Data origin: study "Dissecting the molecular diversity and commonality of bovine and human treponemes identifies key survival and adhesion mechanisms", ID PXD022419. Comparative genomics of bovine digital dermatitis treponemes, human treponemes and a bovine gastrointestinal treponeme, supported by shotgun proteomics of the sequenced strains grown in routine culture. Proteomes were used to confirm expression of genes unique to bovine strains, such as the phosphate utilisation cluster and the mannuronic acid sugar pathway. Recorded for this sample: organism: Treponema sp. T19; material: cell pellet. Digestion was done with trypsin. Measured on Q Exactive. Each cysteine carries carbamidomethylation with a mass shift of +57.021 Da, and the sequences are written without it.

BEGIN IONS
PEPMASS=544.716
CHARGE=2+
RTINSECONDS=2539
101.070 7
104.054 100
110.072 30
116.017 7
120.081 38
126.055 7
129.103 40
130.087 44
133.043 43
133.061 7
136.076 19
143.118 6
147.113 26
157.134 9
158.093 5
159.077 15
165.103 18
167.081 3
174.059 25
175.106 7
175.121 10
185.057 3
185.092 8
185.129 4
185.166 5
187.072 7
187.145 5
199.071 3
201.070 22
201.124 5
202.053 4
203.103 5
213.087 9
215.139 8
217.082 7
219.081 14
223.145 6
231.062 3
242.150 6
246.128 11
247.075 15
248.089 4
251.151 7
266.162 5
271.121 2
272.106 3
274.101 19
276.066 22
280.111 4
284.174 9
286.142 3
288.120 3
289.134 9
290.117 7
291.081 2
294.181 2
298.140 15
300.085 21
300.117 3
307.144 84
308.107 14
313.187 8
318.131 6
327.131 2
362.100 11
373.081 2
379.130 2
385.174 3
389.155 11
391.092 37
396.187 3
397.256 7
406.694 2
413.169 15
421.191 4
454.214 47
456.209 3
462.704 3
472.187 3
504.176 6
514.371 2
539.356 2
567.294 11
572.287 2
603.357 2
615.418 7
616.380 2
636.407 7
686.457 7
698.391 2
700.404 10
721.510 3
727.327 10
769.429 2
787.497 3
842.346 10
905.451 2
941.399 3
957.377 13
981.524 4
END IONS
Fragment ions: y1 +K = 147.113, y2 +C = 307.144, y3 +F = 454.214, y4 +I = 567.294, y5 +C = 727.327, y6 +D = 842.346, y7 +D = 957.377, b2 +MD = 247.075, b3 +D = 362.100, y1-H2O = 129.103, y1-NH3 = 130.087, y2-H2O = 289.134, y2-NH3 = 290.117, y6-NH3^2 = 413.169, a2 = 219.081, internal-DDC = 391.092, internal-CIF = 421.191, internal-DDCI = 504.176, M immonium = 104.054, F immonium = 120.081, C(cam) immonium = 133.043
Peptide call: MDDCIFCK, 0.99
Formula: C44H69N11O15S3
Theoretical neutral mass: 1087.4137 Da
Matched intensity: 52%
Cleavages seen: 7 of 7
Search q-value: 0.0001
Protein: HIT domain-containing protein (HMPREF9195_01414, A0AA87NSM5)
Position in protein: 1-8
Order not fixed by the main ion series: none